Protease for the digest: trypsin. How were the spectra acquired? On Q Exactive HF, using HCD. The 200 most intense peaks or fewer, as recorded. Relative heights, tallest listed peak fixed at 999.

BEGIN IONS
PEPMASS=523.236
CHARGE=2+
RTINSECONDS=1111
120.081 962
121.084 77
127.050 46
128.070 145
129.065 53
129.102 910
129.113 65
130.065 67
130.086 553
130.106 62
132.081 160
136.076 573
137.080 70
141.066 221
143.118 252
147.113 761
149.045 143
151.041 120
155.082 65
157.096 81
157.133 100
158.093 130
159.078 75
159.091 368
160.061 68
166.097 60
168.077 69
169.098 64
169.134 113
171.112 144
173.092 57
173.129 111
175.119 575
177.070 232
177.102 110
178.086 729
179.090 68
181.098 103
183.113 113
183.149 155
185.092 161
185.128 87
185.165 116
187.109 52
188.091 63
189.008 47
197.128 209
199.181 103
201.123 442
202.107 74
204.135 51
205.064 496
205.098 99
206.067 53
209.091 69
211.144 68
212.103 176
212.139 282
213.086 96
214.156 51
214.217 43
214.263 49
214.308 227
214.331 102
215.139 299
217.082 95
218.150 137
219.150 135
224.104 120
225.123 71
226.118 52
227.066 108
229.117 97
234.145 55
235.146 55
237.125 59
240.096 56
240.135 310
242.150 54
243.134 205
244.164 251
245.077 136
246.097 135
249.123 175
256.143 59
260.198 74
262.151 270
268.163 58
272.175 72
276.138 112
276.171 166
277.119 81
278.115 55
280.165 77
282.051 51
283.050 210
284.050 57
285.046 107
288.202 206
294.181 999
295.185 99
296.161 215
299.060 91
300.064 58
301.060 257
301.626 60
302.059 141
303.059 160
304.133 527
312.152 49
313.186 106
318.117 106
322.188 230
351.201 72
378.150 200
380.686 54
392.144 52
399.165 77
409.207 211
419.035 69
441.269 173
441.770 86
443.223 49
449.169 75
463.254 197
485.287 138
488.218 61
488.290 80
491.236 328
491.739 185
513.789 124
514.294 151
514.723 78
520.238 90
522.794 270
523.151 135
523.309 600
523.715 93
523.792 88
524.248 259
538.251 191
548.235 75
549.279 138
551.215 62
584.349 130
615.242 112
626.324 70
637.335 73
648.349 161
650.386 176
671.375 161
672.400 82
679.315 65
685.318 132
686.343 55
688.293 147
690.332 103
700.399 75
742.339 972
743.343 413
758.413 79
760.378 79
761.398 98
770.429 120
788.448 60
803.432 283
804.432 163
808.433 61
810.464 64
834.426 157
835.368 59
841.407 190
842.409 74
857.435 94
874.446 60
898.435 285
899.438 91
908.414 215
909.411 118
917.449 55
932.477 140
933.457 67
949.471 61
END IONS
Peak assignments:
120.081	immonium F
121.084	immonium F isotope
129.102	y1-H2O+
130.086	y1-NH3+
141.066	b2-CH4SO+
147.113	y1+
177.070	a2+
205.064	b2+
206.067	b2+ isotope
240.135	b3-CH4SO+
276.138	a3+
276.171	y2-H2O+
294.181	y2+
295.185	y2+ isotope
304.133	b3+
392.144	int. FED
409.207	y3+
449.169	int. GFED
491.236	p-CH4SO++
491.739	p-CH4SO++ isotope
514.723	p-NH3++
520.238	y4-H2O+
538.251	y4+
685.318	y5+
688.293	b7-CH4SO+
742.339	y6+
743.343	y6+ isotope
835.368	b8-CH4SO+
841.407	y7+
842.409	y7+ isotope
898.435	y8+
899.438	y8+ isotope
Candidate: M(ox)GVGFEDFK
Chance of being right: 99%
Other candidates: none found
PTMs: oxidation on M1; Elemental formula: C47H68N10O15S; Monoisotopic mass: 1044.4586 Da; Bond coverage: 8 of 8; Residues the ladder does not order: none